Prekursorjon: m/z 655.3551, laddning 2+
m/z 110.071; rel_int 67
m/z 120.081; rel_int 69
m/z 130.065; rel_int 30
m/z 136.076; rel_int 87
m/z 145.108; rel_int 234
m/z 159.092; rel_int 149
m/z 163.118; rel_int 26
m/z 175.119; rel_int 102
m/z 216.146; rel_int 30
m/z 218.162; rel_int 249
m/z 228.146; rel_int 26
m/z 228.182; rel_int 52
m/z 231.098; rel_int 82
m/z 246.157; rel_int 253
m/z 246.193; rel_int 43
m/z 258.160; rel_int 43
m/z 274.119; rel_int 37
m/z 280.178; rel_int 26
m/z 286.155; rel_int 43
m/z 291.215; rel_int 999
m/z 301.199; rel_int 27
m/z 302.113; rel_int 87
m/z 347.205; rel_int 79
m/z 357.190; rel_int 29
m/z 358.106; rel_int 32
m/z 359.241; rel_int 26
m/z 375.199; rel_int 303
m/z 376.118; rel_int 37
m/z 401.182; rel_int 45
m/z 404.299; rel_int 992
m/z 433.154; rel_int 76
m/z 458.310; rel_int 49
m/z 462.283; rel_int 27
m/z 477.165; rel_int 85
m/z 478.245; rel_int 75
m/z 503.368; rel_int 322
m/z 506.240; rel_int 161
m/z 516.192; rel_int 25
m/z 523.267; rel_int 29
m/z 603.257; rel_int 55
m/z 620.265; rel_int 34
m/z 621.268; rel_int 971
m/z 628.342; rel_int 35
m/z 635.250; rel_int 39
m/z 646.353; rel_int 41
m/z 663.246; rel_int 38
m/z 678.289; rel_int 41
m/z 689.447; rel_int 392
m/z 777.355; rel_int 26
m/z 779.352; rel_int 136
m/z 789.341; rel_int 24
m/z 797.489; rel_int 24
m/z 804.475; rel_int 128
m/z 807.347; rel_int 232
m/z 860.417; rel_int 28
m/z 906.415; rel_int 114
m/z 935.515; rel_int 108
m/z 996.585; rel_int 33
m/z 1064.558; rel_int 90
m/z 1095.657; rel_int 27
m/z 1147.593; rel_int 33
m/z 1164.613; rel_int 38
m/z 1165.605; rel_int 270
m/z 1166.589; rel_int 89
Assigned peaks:
y1	291.215
y2	404.299
y3	503.368
y4	689.447
y5	804.475
y6	935.515
y7	1064.558
b1	246.157
b2	375.199
b3	506.240
b4	621.268
b5	807.347
b6	906.415
b2-18	357.190
b4-18	603.257
b5-18	789.341
a1	218.162
a2	347.205
a3	478.245
a5	779.352
precursor-18^2+	646.353
int WV-28	258.160
int DW-28	274.119
int WV	286.155
int DW	302.113
int EMD-18	358.106
int EMD	376.118
int DWV	401.182
int MDW	433.154
imm. W	159.092
intact tag	145.108
Potential peptides: {"[iTRAQ4plex]-TEMDWVLK[iTRAQ4plex]": "firm, 99%"}
Precursor error: -2.7 ppm
Matched intensity: 80%
Bonds covered: 7 of 7
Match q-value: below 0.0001
Source protein: Heterogeneous nuclear ribonucleoprotein F (Hnrnpf, Q9Z2X1)
Position in protein: 91-98
Observed mass: 1308.696 Da
Stretches of unproven order: none

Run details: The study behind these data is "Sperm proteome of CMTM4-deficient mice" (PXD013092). Sample species: Mus musculus. enzyme=trypsin. MS used: Q Exactive.